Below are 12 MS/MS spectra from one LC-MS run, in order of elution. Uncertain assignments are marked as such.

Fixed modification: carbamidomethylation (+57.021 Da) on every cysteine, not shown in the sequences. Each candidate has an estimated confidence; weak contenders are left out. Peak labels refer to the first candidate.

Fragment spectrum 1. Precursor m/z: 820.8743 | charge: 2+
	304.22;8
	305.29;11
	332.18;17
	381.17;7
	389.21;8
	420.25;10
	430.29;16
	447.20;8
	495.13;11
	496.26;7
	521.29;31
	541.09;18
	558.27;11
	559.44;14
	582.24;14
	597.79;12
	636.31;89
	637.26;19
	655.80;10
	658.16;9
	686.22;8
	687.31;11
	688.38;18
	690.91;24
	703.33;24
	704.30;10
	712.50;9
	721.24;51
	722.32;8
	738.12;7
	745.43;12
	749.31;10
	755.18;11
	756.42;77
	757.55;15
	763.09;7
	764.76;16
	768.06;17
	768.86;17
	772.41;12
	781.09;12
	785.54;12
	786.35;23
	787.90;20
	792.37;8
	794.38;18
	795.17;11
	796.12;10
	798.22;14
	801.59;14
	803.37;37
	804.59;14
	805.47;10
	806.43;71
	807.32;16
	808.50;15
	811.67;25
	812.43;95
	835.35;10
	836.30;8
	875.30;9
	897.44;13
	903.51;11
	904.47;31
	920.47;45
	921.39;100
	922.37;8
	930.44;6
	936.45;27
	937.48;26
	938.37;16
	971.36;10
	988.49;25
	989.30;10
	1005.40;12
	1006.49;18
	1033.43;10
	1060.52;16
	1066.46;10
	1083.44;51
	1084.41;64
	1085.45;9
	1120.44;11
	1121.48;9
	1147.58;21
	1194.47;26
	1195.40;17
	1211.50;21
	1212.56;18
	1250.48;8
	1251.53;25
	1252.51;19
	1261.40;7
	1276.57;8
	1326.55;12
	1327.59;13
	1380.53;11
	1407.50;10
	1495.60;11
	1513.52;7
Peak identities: 305.29 y3 +ASK, 420.25 y4 +D, 521.29 y5 +T, 636.31 y6 +D, 749.31 y7 +I, 806.43 y8 +G, 920.47 y9 +N, 1083.44 y10 +Y, 1211.50 y11 +Q, 1326.55 y12 +D, 430.29 b4, 558.27 b5 +Q, 835.35 b7 +YN, 1005.40 b9 +GI, 1120.44 b10 +D, 1066.46 y10-NH3, 703.33 b6-H2O, 988.49 b9-NH3, 721.24 b6 or y13++, 637.26 y6 iso1, 807.32 y8 iso1, 989.30 b9-NH3 iso1, 1121.48 b10 iso1, 1212.56 y11 iso1
Interpretation: LSNDQYNGIDTDASK (prob. 0.99)

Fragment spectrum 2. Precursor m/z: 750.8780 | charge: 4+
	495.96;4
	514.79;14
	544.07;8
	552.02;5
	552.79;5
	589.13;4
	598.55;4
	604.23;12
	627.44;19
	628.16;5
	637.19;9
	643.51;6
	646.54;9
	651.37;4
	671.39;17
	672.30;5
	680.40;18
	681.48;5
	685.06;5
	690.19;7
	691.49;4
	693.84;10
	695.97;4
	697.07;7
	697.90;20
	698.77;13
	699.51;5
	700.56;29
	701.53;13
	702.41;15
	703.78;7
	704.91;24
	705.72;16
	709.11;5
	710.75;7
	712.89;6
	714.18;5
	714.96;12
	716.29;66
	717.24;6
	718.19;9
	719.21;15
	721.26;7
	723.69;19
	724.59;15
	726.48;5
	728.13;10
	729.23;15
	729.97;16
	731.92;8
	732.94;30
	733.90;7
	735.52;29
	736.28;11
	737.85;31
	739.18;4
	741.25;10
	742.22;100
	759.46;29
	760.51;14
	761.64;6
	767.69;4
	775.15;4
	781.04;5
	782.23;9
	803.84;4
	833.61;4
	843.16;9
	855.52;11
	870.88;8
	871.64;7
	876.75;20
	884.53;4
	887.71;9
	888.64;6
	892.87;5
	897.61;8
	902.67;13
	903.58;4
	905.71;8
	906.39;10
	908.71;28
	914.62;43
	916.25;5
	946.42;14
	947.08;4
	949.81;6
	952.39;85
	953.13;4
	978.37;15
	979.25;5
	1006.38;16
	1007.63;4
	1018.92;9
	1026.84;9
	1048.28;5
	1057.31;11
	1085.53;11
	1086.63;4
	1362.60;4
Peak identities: 702.41 y6, 759.46 y7 +G, 646.54 y13++, 643.51 b6, 514.79 b9++ +CKP, 700.56 b12++ +EEL, 782.23 b13++ +Y, 855.52 b14++ +F, 906.39 b15++ +T, 1006.38 b18++ +SGG, 1057.31 b19++ +T, 914.62 b25+++, 952.39 b26+++ +I, 1085.53 y11-H2O, 760.51 y7 iso1
Interpretation: IAHAIHCKPEELYFTSGGTEGNNTIIK (prob. 0.99)

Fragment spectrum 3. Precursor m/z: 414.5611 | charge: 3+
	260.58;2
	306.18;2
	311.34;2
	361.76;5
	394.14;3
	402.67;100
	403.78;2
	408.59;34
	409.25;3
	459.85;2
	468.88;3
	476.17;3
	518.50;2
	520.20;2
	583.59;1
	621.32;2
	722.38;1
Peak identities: 306.18 y2 +MR, 520.20 y4 +TL, 260.58 y4++, 722.38 b7, 361.76 b7++, 468.88 b9++ +TL, 408.59 prec-H2O+++
Interpretation: AHIGELTTLMR (prob. 0.90)

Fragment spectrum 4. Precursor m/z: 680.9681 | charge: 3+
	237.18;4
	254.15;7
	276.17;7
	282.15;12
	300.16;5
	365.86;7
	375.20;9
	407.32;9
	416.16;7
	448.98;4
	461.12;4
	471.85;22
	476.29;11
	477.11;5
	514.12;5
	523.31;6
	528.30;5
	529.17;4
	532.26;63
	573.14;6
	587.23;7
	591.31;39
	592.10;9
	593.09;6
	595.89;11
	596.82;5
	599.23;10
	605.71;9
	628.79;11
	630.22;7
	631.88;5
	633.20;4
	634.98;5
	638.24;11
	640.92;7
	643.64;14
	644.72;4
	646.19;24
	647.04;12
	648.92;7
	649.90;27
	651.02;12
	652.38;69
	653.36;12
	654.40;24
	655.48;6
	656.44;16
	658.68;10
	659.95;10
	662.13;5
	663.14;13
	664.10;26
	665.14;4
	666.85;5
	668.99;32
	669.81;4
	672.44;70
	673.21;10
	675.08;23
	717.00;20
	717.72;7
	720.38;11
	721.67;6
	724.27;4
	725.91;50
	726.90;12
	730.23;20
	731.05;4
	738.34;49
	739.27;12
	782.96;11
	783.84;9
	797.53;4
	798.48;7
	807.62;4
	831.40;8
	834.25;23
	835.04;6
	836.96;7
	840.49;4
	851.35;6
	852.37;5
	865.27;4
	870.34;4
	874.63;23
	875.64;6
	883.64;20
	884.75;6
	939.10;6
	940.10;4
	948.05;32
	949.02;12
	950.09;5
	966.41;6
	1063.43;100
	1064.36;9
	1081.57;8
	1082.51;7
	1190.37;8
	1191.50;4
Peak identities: 276.17 y2 +EK, 375.20 y3 +V, 476.29 y4 +T, 591.31 y5 +D, 738.34 y6 +F, 851.35 y7 +L, 966.41 y8 +D, 1081.57 y9 +D, 605.71 y10++ +E, 656.44 y11++ +T, 282.15 b3 +HGS, 528.30 b5 +M[+15.9949]V, 599.23 b6 +A, 730.23 b7 +M, 831.40 b8 +T, 1190.37 b11 +EDD, 595.89 b11++, 652.38 b12++ +L, 725.91 b13++ +F, 883.64 b16++ +DTV, 948.05 b17++ +E, 720.38 y6-H2O, 532.26 y9-H2O++, 471.85 b9-H2O++, 717.00 b13-H2O++, 874.63 b16-H2O++, 254.15 a3, 834.25 b15++ or y7-NH3, 675.08 prec-H2O+++, 731.05 b7 iso1, 739.27 y6 iso1, 852.37 y7 iso1, 1082.51 y9 iso1, 1191.50 b11 iso1
Interpretation: HGSM[+15.9949]VAMTEDDLFDTVEK (prob. 0.98)

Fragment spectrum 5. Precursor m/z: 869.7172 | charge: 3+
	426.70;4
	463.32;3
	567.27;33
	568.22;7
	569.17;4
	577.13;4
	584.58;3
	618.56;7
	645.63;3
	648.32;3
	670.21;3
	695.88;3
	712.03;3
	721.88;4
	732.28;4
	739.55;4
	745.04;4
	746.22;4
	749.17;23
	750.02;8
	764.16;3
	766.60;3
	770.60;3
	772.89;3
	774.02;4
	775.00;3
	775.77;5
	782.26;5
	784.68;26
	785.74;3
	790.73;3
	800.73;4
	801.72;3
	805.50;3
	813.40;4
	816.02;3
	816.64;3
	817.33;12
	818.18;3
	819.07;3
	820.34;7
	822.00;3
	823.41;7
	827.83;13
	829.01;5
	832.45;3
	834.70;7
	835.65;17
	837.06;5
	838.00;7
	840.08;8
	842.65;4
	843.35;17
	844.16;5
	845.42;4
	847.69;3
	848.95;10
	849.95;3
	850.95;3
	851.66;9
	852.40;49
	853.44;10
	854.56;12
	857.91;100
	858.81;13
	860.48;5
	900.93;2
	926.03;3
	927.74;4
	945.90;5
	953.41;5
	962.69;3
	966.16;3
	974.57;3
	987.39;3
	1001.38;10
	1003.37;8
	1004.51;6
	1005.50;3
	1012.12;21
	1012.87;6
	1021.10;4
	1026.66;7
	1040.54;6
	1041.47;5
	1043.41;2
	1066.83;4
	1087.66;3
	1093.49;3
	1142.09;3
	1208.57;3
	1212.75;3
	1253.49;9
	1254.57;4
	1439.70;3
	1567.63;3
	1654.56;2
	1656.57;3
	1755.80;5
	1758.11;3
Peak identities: 567.27 y4, 852.40 y7 +PST, 953.41 y8 +T, 1040.54 y9 +S, 463.32 b4, 577.13 b5 +N, 648.32 b6 +A, 1253.49 b12, 1439.70 b13 +W, 1567.63 b15 +GA, 784.68 b15++, 1654.56 b16 +S, 827.83 b16++, 1755.80 b17 +T, 1093.49 y10-H2O, 1012.12 b20-H2O++, 749.17 b7 or b14++, 568.22 y4 iso1, 853.44 y7 iso1, 1254.57 b12 iso1
Interpretation: M[+15.9949]MIANATGCSSIWGASTPSTPYCK (prob. 0.60); else MM[+15.9949]IANATGCSSIWGASTPSTPYCK (prob. 0.40)
The doubt is over which residue is modified.

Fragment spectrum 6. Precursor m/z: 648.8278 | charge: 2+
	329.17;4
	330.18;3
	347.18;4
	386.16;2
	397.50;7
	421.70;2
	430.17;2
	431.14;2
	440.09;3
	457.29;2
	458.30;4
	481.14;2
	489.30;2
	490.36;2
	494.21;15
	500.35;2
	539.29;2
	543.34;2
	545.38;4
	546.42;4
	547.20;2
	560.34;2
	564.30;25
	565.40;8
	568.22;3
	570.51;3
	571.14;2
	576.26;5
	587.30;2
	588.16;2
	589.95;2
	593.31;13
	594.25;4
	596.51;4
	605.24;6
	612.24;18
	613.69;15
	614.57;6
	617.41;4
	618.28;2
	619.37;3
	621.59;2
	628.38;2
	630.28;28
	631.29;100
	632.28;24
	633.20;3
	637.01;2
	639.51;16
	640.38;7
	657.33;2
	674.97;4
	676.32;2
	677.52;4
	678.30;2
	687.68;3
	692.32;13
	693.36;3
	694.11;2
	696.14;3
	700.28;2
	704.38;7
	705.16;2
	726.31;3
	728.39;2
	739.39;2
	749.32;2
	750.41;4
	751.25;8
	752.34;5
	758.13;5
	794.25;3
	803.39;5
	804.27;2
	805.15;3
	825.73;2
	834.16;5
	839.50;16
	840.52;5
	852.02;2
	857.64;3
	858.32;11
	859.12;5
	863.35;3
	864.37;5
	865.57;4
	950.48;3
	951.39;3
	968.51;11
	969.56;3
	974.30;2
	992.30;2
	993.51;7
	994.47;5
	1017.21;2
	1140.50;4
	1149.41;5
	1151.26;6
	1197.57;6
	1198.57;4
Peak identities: 347.18 y3 +AEK, 494.21 y4 +F, 593.31 y5 +V, 692.32 y6 +V, 839.50 y7 +F, 968.51 y8 +E, 1140.50 y10 +GD, 1197.57 y11 +G, 458.30 b5, 605.24 b6 +F, 704.38 b7 +V, 803.39 b8 +V, 576.26 y5-NH3, 440.09 b5-H2O, 993.51 a10, 594.25 y5 iso1, 693.36 y6 iso1, 804.27 b8 iso1, 840.52 y7 iso1, 969.56 y8 iso1, 1198.57 y11 iso1
Interpretation: VGGDEFVVFAEK (prob. 0.99)

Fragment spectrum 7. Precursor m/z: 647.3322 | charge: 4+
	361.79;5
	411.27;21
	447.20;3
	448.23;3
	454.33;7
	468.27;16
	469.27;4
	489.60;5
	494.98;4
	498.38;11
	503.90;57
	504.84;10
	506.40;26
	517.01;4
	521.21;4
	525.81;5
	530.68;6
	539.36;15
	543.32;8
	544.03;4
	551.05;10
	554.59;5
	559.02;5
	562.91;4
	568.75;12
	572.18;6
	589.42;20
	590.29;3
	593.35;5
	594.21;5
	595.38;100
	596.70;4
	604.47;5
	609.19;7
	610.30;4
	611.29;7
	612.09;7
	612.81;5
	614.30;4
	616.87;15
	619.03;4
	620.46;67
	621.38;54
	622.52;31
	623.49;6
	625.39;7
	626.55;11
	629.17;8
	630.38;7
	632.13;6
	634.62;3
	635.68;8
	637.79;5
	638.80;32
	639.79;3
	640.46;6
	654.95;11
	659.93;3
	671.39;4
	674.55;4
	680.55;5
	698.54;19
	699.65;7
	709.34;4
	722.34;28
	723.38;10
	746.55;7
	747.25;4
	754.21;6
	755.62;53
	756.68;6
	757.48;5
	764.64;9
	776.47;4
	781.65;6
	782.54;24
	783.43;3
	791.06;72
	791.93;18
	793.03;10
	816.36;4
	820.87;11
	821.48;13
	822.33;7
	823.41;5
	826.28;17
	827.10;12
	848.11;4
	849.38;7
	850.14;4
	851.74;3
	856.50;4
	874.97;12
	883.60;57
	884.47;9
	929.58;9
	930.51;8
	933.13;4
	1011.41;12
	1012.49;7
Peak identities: 654.95 y14++, 698.54 y15++ +S, 755.62 y16++ +N, 791.06 y17++ +A, 883.60 y19++ +NA, 589.42 y19+++, 609.19 b6, 722.34 b7 +I, 821.48 b8 +V, 411.27 b8++, 468.27 b9++ +N, 539.36 b11++ +AA, 503.90 b10++ or y16+++, 723.38 b7 iso1, 822.33 b8 iso1
Interpretation: DHGVEAIVNAANSSLLGGGGVDGAIHR (prob. 0.90)

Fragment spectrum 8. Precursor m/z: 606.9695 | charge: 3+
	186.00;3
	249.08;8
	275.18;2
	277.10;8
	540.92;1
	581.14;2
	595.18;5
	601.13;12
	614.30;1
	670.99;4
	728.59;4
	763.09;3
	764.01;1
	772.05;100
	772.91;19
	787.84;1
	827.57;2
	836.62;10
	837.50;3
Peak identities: 275.18 y2 +KK, 670.99 y12++, 728.59 y13++ +D, 772.05 y14++ +S, 836.62 y15++ +E, 277.10 b2 +FE, 763.09 y14-H2O++, 827.57 y15-H2O++, 249.08 a2, 601.13 prec-H2O+++
Interpretation: FESDLFGLAFSTNDKK (prob. 0.90)

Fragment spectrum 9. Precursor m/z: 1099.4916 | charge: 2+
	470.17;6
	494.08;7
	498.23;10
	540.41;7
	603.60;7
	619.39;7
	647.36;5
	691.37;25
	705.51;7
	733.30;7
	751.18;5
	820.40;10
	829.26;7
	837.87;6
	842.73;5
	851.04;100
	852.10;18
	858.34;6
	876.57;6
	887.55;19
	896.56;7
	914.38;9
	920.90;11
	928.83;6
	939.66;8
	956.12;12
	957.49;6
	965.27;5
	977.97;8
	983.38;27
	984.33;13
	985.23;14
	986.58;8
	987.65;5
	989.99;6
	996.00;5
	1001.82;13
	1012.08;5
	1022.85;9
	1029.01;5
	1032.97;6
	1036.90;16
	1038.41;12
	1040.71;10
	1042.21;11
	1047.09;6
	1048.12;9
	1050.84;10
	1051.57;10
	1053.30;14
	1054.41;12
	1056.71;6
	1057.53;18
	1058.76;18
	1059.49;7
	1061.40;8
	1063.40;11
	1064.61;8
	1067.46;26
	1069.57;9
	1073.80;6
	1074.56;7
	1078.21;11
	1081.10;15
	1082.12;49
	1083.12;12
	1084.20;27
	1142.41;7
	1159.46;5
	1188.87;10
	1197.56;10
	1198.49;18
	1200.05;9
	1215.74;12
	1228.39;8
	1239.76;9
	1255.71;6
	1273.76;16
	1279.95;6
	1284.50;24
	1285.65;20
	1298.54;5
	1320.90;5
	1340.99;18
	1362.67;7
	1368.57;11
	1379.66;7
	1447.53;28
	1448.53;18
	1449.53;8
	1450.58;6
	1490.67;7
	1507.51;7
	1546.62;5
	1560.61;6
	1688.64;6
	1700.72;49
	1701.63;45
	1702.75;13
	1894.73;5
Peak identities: 691.37 y6, 820.40 y7 +E, 983.38 y8 +Y, 1197.56 y10 +DV, 1284.50 y11 +S, 1447.53 y12 +Y, 1546.62 y13 +V, 1700.72 y15 +PG, 851.04 y15++, 956.12 y17++ +PL, 1042.21 y19++ +DG, 498.23 b5, 751.18 b8 +PGV, 914.38 b9 +Y, 1507.51 b14, 733.30 b8-H2O, 1560.61 b15-H2O, 1688.64 b16-H2O, 470.17 a5, 984.33 y8 iso1, 1285.65 y11 iso1, 1448.53 y12 iso1, 1701.63 y15 iso1
Interpretation: DDGPLPGVYSDVYEAQDAMR (prob. 0.99)

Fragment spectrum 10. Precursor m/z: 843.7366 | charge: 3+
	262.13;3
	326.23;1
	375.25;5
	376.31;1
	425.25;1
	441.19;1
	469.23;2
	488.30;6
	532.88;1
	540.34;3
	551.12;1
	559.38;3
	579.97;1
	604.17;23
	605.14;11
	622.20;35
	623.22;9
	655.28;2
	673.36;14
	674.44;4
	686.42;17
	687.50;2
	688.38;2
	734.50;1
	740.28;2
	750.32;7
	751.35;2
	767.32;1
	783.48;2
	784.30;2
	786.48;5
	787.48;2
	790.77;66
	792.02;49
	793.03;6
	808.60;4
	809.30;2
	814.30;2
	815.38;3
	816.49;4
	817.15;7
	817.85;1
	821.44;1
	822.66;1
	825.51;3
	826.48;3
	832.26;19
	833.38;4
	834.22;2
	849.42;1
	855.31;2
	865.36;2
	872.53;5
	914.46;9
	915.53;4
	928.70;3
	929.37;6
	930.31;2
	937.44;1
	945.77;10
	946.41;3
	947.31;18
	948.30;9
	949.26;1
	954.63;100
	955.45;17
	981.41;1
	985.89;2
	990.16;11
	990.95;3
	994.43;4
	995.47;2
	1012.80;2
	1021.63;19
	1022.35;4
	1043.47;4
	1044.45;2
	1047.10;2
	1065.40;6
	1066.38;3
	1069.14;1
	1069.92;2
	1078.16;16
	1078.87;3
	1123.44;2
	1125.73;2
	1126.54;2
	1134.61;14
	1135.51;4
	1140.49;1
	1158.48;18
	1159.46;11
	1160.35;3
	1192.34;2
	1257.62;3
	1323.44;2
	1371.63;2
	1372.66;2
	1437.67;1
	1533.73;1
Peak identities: 262.13 y2 +DK, 375.25 y3 +I, 488.30 y4 +L, 559.38 y5 +A, 673.36 y6 +N, 786.48 y7 +L, 914.46 y9 +AG, 1043.47 y10 +E, 1257.62 y12 +VD, 792.02 y15++ +PNN, 954.63 y18++ +PID, 990.16 y19++ +A, 1047.10 y20++ +N, 622.20 b5, 832.26 b7 +PI, 947.31 b8 +D, 872.53 b16++, 1021.63 b19++ +LNA, 1078.16 b20++ +L, 1134.61 b21++ +I, 825.51 y8-H2O, 826.48 y8-NH3, 604.17 b5-H2O, 815.38 b7-NH3, 686.42 y13++ or b12++, 945.77 y18-H2O++ or y18-NH3++, 1158.48 b10 or y11, 376.31 y3 iso1, 623.22 b5 iso1, 674.44 y6 iso1, 787.48 y7 iso1, 833.38 b7 iso1, 915.53 y9 iso1, 948.30 b8 iso1
Interpretation: ECFNAPIDPNNVDEAGLNALIDK (prob. 0.99)

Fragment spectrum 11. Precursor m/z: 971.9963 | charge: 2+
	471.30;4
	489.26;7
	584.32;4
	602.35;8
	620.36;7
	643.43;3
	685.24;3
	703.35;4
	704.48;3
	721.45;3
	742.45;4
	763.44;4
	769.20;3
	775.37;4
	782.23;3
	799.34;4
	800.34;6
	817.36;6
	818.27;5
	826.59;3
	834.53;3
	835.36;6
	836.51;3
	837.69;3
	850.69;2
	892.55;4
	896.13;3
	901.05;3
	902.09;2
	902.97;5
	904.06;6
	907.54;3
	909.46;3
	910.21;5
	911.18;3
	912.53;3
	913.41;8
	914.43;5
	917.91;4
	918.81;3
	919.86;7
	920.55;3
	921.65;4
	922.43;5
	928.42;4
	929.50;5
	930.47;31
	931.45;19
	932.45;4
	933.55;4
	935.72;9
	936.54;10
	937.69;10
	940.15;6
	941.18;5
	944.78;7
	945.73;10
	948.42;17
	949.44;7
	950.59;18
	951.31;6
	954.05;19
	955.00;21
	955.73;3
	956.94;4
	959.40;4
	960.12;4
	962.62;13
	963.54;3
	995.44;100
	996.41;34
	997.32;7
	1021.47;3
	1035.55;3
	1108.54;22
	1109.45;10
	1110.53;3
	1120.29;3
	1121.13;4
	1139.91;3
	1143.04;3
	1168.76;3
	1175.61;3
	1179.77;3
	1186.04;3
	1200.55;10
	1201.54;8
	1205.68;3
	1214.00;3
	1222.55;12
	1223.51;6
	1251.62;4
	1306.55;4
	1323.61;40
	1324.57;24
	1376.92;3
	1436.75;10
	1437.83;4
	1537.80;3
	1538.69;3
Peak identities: 995.44 y9, 1108.54 y10 +I, 1222.55 y11 +N, 1323.61 y12 +T, 1436.75 y13 +I, 1537.80 y14 +T, 721.45 b6, 835.36 b7 +N, 948.42 b8 +I, 471.30 y5-H2O, 703.35 b6-H2O, 817.36 b7-H2O, 930.47 b8-H2O, 602.35 b5-H2O or y6-H2O, 836.51 b7 iso1, 949.44 b8 iso1, 996.41 y9 iso1, 1109.45 y10 iso1, 1223.51 y11 iso1, 1324.57 y12 iso1, 1437.83 y13 iso1, 1538.69 y14 iso1
Interpretation: EYLTITNIPDYMATGLK (prob. 0.99)

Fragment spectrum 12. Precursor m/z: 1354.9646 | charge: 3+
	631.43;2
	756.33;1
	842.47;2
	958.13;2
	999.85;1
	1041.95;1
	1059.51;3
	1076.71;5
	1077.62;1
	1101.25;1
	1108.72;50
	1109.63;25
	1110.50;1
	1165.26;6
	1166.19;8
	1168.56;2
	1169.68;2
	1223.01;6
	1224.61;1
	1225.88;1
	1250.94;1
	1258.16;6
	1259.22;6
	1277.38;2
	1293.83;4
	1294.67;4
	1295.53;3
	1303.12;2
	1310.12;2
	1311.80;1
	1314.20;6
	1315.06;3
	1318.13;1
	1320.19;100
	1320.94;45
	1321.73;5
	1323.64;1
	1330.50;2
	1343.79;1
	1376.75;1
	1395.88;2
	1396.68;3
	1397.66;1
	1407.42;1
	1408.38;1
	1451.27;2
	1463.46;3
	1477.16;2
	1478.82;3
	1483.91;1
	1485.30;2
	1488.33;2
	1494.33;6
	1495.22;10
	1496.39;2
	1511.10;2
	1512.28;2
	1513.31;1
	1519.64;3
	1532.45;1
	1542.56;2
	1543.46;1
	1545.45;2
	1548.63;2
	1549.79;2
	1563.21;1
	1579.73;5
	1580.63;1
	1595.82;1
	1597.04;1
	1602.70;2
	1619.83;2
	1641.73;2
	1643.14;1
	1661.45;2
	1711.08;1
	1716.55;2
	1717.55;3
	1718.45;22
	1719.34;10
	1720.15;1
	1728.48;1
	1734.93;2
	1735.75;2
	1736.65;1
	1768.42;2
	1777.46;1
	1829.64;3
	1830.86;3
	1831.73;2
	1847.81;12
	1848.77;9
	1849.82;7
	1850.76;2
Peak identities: 1108.72 y20++, 1165.26 y21++ +I, 1258.16 y23++ +AD, 1293.83 y24++ +A, 1494.33 y28++, 1076.71 b10, 1548.63 b15, 1619.83 b16 +A, 1734.93 b17 +D, 1847.81 b18 +I, 1396.68 y13-H2O, 1059.51 b10-NH3, 1077.62 b10 iso1, 1397.66 y13-H2O iso1, 1549.79 b15 iso1, 1735.75 b17 iso1, 1848.77 b18 iso1
Interpretation: IINTSDVYGISSQVAADIPGFENCPTESALAQM[+15.9949]AMM[+15.9949]AK (prob. 0.45); else IINTSDVYGISSQVAADIPGFENCPTESALAQMAM[+15.9949]M[+15.9949]AK (prob. 0.30); else IINTSDVYGISSQVAADIPGFENCPTESALAQM[+15.9949]AM[+15.9949]MAK (prob. 0.10)
The doubt is over which residue is modified.

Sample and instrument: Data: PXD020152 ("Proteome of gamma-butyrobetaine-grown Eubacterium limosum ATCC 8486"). The sample derives from Eubacterium limosum. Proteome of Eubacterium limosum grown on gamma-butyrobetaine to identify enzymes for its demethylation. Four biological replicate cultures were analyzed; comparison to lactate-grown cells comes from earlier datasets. Recorded for this sample: strain: ATCC 8486; genome: CP019962.1; material: cells; treatment: gamma-butyrobetaine as growth substrate; dose: 50 mM; medium: defined anaerobic low salt medium. Proteins were proteolysed with trypsin. Spectra from Orbitrap Fusion. Expect fragment mass errors of up to 0.5 m/z.